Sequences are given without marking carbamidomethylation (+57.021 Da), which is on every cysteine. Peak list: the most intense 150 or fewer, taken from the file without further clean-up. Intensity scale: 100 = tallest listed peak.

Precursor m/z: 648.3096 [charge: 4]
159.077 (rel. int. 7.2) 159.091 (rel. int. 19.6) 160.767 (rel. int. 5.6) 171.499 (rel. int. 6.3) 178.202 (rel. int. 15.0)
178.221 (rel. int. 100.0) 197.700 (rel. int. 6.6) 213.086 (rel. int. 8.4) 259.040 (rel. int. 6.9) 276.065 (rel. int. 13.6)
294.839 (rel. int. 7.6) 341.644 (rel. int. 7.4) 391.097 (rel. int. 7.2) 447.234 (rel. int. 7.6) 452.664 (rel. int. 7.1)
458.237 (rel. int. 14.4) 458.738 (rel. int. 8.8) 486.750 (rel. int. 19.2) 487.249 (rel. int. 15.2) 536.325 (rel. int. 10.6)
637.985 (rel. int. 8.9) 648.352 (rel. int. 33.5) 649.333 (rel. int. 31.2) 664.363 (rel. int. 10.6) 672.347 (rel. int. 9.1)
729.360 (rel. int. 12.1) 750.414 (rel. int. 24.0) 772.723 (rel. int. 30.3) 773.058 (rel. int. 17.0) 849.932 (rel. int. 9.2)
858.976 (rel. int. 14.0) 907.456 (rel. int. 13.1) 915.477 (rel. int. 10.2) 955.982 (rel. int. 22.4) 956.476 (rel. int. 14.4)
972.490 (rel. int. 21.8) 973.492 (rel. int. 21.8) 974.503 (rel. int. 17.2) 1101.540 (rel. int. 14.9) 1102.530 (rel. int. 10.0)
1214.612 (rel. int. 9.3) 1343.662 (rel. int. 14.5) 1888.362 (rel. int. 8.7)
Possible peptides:
* DCPDNPHIWLQLEGPK(+114.04)ENASR: 0.90
Mods: a diglycine remnant of ubiquitin on K16
Calculated mass: 2589.2030 Da
Error: +2.4 ppm
Intensity explained: 29%
Bonds covered: 6 of 20
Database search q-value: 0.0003
From protein: Protein KHNYN (KHNYN, O15037)
Position in protein: 45-65
Taxon: Homo sapiens
Neutral mass: 2589.209 Da
Peak annotations:
ion	m/z
immonium W	159.091
b2	276.065
y4	447.234
y7^2	458.237
y7^2 M+1	458.738
y8^2	486.750
y8^2 M+1	487.249
y7	915.477
y8	972.490
y8 M+1	973.492
y8 M+2	974.503
y9	1101.540
y10	1214.612

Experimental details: Origin (species): Homo sapiens. Conditions of this sample: strain: HEK293T; material: cells; genotype: mysterin RING finger mutant (H4014N) overexpression; extract: K-ε-GG ubiquitin remnant peptide enrichment. Proteolytic enzyme: trypsin. MS/MS on Orbitrap Fusion Lumos, fragmentation by HCD.